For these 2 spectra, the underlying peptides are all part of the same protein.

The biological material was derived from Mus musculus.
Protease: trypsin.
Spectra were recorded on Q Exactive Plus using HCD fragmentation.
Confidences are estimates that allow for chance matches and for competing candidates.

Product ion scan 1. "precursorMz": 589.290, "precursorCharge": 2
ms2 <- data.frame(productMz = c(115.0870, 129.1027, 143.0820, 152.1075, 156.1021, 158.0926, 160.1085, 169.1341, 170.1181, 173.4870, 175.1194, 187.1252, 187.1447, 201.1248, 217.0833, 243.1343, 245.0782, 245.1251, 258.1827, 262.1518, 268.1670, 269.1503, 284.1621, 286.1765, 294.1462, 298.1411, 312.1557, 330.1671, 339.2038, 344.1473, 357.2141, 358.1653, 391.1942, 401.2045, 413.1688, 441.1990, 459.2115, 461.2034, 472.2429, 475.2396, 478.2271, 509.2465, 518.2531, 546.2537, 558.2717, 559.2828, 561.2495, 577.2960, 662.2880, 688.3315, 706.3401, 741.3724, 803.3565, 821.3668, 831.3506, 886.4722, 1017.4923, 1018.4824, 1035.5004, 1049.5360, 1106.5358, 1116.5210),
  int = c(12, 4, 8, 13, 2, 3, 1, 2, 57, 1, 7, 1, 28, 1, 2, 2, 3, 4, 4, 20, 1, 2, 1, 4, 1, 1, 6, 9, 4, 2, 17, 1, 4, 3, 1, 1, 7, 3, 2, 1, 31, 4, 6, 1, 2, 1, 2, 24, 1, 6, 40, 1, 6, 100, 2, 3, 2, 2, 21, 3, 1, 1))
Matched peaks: 175.1194 y1 +R | 262.1518 y2 +S | 391.1942 y3 +E | 478.2271 y4 +S | 577.2960 y5 +V | 706.3401 y6 +E | 821.3668 y7 +D | 1035.5004 y8 +K(+86.04) | 518.2531 y8++ | 1106.5358 y9 +A | 143.0820 b2 +AA | 357.2141 b3 +K(+86.04) | 472.2429 b4 +D | 158.0926 y1-NH3 | 245.1251 y2-NH3 | 461.2034 y4-NH3 | 559.2828 y5-H2O | 688.3315 y6-H2O | 803.3565 y7-H2O | 1017.4923 y8-H2O | 509.2465 y8-H2O++ | 339.2038 b3-H2O | 115.0870 a2 | 217.0833 int SE | 245.0782 int DE | 258.1827 int AK(+86.04)-CO | 286.1765 int AK(+86.04) | 330.1671 int K(+86.04)D | 344.1473 int DEV | 401.2045 int AK(+86.04)D | 441.1990 int K(+86.04)DE-H2O | 459.2115 int K(+86.04)DE
Assignment: AAK(+86.04)DEVSESR (0.90)

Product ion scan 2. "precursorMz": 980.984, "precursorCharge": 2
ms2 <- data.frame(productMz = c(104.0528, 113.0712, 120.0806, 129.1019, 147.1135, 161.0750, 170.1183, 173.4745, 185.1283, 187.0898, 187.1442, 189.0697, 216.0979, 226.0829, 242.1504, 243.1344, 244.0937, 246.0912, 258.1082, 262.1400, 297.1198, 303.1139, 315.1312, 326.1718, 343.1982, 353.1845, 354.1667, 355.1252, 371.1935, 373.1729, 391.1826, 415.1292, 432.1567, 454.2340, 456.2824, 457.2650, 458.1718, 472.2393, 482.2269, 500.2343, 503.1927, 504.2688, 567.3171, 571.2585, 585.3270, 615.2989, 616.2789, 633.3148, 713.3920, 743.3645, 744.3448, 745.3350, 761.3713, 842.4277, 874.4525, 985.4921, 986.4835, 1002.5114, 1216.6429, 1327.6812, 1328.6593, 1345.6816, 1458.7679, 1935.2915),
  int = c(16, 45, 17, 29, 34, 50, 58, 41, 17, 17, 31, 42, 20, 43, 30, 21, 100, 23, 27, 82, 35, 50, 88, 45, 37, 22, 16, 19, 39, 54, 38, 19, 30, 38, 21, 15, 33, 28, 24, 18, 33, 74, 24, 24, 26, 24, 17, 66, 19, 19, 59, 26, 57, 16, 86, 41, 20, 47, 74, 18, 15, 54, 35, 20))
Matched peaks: 147.1135 y1 +K | 262.1400 y2 +D | 391.1826 y3 +E | 504.2688 y4 +L | 633.3148 y5 +E | 761.3713 y6 +Q | 874.4525 y7 +L | 1002.5114 y8 +Q | 1216.6429 y9 +K(+86.04) | 1345.6816 y10 +E | 1458.7679 y11 +L | 189.0697 b2 +GM | 303.1139 b3 +N | 432.1567 b4 +E | 503.1927 b5 +A | 616.2789 b6 +L | 1328.6593 b11 | 129.1019 y1-H2O | 373.1729 y3-H2O | 615.2989 y5-H2O | 743.3645 y6-H2O | 744.3448 y6-NH3 | 985.4921 y8-NH3 | 1327.6812 y10-H2O | 415.1292 b4-NH3 | 161.0750 a2 | 185.1283 int AL | 216.0979 int NE-CO | 226.0829 int NE-H2O | 242.1504 int QL | 243.1344 int LE | 244.0937 int NE | 246.0912 int MN | 258.1082 int QE | 297.1198 int NEA-H2O | 315.1312 int NEA | 343.1982 int K(+86.04)Q | 353.1845 int LQE-H2O | 371.1935 int LQE | 454.2340 int EK(+86.04)Q-H2O | 456.2824 int K(+86.04)QL | 457.2650 int LEK(+86.04) | 472.2393 int EK(+86.04)Q | 500.2343 int QELE | 585.3270 int LEK(+86.04)Q | 104.0528 M immonium
Assignment: GMNEALEK(+86.04)QLQELEDK (0.90)

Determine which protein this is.
Neurofilament light polypeptide (Nefl, P08551).

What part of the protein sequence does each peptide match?
AAKDEVSESR (301-310), GMNEALEKQLQELEDK (325-340).

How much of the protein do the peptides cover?
26 of 543 residues covered (5%).